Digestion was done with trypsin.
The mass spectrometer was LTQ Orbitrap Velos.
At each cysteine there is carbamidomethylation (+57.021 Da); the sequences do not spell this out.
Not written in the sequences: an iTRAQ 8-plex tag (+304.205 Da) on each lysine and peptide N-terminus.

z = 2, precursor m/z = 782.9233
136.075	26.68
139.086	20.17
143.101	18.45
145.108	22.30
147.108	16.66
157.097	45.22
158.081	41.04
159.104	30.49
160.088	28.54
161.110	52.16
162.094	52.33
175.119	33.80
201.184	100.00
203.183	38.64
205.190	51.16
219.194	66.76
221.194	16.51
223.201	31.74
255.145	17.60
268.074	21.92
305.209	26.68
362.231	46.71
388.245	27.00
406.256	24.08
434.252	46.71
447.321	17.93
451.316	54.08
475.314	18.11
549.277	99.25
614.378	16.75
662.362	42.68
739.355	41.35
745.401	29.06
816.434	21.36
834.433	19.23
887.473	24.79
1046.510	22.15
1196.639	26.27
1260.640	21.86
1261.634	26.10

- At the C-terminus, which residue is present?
  K, lysine.

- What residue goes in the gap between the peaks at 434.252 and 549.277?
  Gap of 115.025 observed, consistent with residue mass 115.027 for aspartate (D).

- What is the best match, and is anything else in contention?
  #1 EDLM[Oxidation]AAYK, 99%

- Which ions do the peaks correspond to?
  136.075 immonium Y, 305.209 intact tag, 406.256 a1, 434.252 b1, 451.316 y1, 549.277 b2, 614.378 y2, 662.362 b3, 745.401 b4-CH4SO, 816.434 b5-CH4SO, 887.473 b6-CH4SO

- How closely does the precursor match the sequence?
  Referenced to the computed m/z of 782.9287, the error is -6.9 ppm.